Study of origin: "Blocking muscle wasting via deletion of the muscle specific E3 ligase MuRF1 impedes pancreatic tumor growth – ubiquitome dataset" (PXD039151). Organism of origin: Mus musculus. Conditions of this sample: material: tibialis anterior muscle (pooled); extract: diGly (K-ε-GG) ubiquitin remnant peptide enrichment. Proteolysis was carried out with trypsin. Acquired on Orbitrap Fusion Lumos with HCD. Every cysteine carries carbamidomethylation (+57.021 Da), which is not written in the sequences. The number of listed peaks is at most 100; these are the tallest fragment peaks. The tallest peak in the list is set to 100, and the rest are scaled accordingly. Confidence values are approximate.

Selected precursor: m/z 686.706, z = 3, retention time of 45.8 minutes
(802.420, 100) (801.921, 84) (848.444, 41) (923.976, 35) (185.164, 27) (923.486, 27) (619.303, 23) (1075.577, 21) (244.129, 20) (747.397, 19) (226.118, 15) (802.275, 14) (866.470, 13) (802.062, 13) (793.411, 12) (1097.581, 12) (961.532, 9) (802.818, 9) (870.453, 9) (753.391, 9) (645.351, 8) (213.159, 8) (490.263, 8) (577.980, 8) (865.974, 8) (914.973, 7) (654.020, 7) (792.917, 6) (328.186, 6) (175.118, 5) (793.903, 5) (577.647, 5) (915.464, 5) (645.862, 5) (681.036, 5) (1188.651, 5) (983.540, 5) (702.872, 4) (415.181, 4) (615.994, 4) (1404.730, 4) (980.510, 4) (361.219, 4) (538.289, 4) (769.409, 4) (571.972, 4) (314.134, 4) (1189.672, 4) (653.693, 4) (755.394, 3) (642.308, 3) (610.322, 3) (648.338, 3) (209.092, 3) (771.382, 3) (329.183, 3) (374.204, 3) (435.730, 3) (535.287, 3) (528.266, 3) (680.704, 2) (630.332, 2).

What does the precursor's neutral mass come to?
2057.096 Da [(m/z − 1.00728) × 3].

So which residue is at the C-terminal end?
R, arginine.

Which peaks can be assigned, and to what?
y(1) (175.12) | y(3) (361.22) | y(4) (490.26) | y(5) (619.30) | y(6) (747.40) | y(6)++ (374.20) | y(7) (848.44) | y(8) (961.53) | y(9) (1075.58) | y(9)++ (538.29) | y(10) (1188.65) | y(11)++ (645.35) | y(12) (1404.73) | y(12)++ (702.87) | y(13)++ (753.39) | y(14)++ (801.92) | y(15)++ (865.97) | y(15)+++ (577.65) | y(16)++ (923.49) | b(2) (213.16) | b(3) (328.19) | b(7) (769.41) | b(8) (870.45) | b(8)++ (435.73) | b(9) (983.54) | b(10) (1097.58) | y(14)-H2O++ (792.92) | y(14)-NH3++ (793.41) | y(16)-NH3++ (914.97) | a(2) (185.16) | precursor-H2O+++ (680.70) | precursor-NH3+++ (681.04) | internal DK (244.13) | internal PTD (314.13) | internal TLN (329.18) | internal PTDT (415.18) | internal PTDTL (528.27) | internal PTDTLN (642.31) | y(15)+++ iso1 (577.98) | y(14)++ iso1 (802.42) | y(15)++ iso1 (866.47)

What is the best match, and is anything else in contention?
VIDKPTDTLNITKEEVSR
How sure: 0.99
Not ruled out: none close